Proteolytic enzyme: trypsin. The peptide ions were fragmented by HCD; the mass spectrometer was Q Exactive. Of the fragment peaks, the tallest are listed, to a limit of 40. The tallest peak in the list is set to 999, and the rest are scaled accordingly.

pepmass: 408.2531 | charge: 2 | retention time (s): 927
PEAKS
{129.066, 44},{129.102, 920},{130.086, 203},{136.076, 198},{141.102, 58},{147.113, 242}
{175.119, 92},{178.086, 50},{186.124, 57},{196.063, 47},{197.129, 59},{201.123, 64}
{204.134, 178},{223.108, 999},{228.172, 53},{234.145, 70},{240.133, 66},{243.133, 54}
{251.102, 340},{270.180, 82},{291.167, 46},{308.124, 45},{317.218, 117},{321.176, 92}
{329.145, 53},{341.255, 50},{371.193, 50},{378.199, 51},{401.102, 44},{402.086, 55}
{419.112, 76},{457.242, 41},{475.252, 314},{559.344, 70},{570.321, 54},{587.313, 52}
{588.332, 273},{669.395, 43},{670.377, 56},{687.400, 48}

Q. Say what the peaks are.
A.
y(1)-H2O 129.102
y(1)-NH3 130.086
y(1) 147.113
y(2)-H2O 186.124
y(2) 204.134
b(2)-NH3 240.133
y(3) 317.218
y(5) 559.344
b(6) 669.395
y(6)-NH3 670.377
y(6) 687.400

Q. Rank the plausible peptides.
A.
1. KQLELGK - 0.95
Another precursor seems to contribute: VKLPSGSK (2+), giving b(2) 228.172, y(2) 234.145, y(3) 291.167, b(3) 341.255, y(4) 378.199, y(5) 475.252, y(6) 588.332